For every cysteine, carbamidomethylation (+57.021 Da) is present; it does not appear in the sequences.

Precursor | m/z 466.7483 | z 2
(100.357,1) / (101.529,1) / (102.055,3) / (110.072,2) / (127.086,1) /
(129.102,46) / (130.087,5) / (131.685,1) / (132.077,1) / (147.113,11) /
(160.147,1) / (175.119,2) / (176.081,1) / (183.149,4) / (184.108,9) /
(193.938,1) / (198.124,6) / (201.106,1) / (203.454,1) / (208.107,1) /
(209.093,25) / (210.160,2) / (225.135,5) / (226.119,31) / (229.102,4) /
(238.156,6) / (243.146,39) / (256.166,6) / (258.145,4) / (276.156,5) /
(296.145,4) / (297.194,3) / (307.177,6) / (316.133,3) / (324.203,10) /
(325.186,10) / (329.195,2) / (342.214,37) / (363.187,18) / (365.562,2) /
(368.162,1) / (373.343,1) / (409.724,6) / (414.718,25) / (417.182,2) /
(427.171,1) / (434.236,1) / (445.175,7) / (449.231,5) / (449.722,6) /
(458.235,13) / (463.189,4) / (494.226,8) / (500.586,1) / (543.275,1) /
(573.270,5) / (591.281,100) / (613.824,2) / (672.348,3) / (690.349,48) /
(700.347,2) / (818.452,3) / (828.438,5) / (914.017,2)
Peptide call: NKVPMSEK, probability 99%
Molecular formula: C39H69N11O13S | Calculated monoisotopic mass: 931.4797 Da | Intensity explained: 74% | From protein: Thyroglobulin (TG, P01266) | Location: 1980-1987 | Protein's organism: Homo sapiens | Precursor neutral mass: 931.482 Da | Residues the ladder does not order: none
Fragment ions: y5 591.281, y6 690.349, y1-H2O 129.102, b2 243.146, b3 342.214, b2-NH3 226.119, y3 363.187, precursor-NH3²⁺ 458.235, y1 147.113, b3-H2O 324.203, b3-NH3 325.186, y4 494.226, int PMSE 445.175, y7²⁺ 409.724, y5-H2O 573.270, y1-NH3 130.087, y2 276.156, b2-H2O 225.135, int PM 229.102, y5²⁺ 296.145, y2-H2O 258.145, y7 818.452, E immonium 102.055, int PMS 316.133, int PM-CO 201.106

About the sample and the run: The specimen is from Homo sapiens. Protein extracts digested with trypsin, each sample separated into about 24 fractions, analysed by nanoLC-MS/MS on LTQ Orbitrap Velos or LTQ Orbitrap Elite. Cleavage enzyme: trypsin. Fragmentation by HCD.